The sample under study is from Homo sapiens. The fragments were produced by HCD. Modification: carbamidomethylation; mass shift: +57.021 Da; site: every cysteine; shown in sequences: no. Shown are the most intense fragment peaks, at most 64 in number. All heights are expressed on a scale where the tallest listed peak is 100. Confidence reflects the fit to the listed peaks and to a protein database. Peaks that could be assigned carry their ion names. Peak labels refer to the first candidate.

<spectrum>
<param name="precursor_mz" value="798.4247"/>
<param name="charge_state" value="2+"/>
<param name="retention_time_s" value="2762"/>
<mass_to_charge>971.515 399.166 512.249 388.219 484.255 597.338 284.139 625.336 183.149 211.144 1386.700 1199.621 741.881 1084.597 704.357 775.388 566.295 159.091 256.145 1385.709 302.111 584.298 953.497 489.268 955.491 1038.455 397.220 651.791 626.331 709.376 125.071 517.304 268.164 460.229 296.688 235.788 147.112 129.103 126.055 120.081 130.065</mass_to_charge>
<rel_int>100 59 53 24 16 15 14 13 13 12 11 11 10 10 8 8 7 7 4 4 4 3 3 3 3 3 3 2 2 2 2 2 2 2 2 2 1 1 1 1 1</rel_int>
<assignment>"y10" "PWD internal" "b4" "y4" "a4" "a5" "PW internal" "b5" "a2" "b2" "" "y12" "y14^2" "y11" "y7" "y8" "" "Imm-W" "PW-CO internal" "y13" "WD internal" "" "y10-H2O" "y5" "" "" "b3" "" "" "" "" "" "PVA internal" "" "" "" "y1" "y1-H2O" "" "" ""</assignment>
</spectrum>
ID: IPWDIPVATNTPSGK
ID confidence: 99%
Chemical formula: C73H114N18O22; Error: -0.4 ppm; Intensity explained: 90%; Bond coverage: 10 of 14; Source protein: Sialic acid-binding Ig-like lectin 12 (SIGLEC12, Q96PQ1); Residues: 197-211; Organism: Homo sapiens